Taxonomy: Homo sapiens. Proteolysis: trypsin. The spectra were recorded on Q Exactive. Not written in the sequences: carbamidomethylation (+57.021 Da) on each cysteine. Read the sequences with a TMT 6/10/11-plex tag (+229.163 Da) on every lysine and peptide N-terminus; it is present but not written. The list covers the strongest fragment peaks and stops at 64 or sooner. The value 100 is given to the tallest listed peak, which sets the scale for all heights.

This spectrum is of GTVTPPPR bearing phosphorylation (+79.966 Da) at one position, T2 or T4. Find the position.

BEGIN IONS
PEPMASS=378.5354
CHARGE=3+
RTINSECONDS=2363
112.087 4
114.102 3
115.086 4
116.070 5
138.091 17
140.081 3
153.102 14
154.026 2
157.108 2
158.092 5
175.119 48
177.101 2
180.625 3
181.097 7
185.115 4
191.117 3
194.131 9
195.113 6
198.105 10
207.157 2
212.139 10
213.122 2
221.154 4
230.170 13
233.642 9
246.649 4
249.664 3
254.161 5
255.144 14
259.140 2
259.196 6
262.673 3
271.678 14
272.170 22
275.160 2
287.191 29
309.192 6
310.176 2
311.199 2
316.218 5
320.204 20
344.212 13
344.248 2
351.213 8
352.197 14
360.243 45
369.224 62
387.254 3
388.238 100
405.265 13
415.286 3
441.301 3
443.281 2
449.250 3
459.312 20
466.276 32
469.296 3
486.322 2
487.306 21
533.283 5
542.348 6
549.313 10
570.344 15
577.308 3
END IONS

The modification is on T4: GTVT[+79.9663]PPPR. Agreement with b_2 at 388.238 and b_3 at 487.306 is found for T4 but not for T2.

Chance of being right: 99%
Annotated peaks:
m/z 112.087: R-NH3 immonium
m/z 157.108: y_1-H2O
m/z 158.092: y_1-NH3
m/z 175.119: y_1
m/z 185.115: y_3(2+)
m/z 195.113: PP internal
m/z 230.170: intact tag
m/z 233.642: y_4(2+)
m/z 254.161: y_2-H2O
m/z 255.144: y_2-NH3
m/z 259.196: a_1
m/z 272.170: y_2
m/z 275.160: y_5-H3PO4(2+)
m/z 287.191: b_1
m/z 351.213: y_3-H2O
m/z 352.197: y_3-NH3
m/z 360.243: a_2
m/z 369.224: y_3
m/z 388.238: b_2
m/z 449.250: y_4-NH3
m/z 459.312: a_3
m/z 466.276: y_4
m/z 469.296: b_3-H2O
m/z 487.306: b_3
m/z 549.313: y_5-H3PO4
m/z 570.344: b_4-H3PO4